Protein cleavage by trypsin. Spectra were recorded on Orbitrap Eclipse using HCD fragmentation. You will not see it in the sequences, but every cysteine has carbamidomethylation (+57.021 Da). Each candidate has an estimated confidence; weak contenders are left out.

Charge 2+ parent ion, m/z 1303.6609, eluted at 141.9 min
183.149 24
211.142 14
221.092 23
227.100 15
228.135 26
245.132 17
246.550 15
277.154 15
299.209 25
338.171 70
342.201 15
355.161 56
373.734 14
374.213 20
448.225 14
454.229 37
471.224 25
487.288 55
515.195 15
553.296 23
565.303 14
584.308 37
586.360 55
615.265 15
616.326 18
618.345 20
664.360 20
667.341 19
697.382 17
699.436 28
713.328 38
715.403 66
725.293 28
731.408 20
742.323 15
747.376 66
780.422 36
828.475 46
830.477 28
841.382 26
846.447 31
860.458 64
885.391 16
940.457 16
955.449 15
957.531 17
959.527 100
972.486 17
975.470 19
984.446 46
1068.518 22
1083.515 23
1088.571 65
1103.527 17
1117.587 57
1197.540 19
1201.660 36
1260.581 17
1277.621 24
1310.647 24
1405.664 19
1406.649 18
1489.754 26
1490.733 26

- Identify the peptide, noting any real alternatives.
  LMEPIYLVEIQCPEQVVGGIYGV
Probability correct: 99%

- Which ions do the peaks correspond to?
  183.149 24 unassigned
211.142 14 unassigned
221.092 23 unassigned
227.100 15 unassigned
228.135 26 int. GGI
245.132 17 b2
246.550 15 unassigned
277.154 15 unassigned
299.209 25 unassigned
338.171 70 y3
342.201 15 int. LVE
355.161 56 int. PEQ
373.734 14 unassigned
374.213 20 unassigned
448.225 14 unassigned
454.229 37 int. PEQV
471.224 25 b4
487.288 55 int. PIYL
515.195 15 int. QCPE
553.296 23 int. PEQVV
565.303 14 y6
584.308 37 b5
586.360 55 int. PIYLV
615.265 15 unassigned
616.326 18 unassigned
618.345 20 unassigned
664.360 20 y7
667.341 19 unassigned
697.382 17 unassigned
699.436 28 unassigned
713.328 38 unassigned
715.403 66 int. PIYLVE
725.293 28 unassigned
731.408 20 unassigned
742.323 15 unassigned
747.376 66 b6
780.422 36 unassigned
828.475 46 unassigned
830.477 28 unassigned
841.382 26 unassigned
846.447 31 unassigned
860.458 64 b7
885.391 16 unassigned
940.457 16 unassigned
955.449 15 unassigned
957.531 17 unassigned
959.527 100 b8
972.486 17 unassigned
975.470 19 unassigned
984.446 46 unassigned
1068.518 22 unassigned
1083.515 23 unassigned
1088.571 65 b9
1103.527 17 unassigned
1117.587 57 y11
1197.540 19 unassigned
1201.660 36 b10
1260.581 17 y12-NH3
1277.621 24 y12
1310.647 24 unassigned
1405.664 19 y13
1406.649 18 unassigned
1489.754 26 b12
1490.733 26 unassigned

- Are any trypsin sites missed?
  Missed cleavages: none.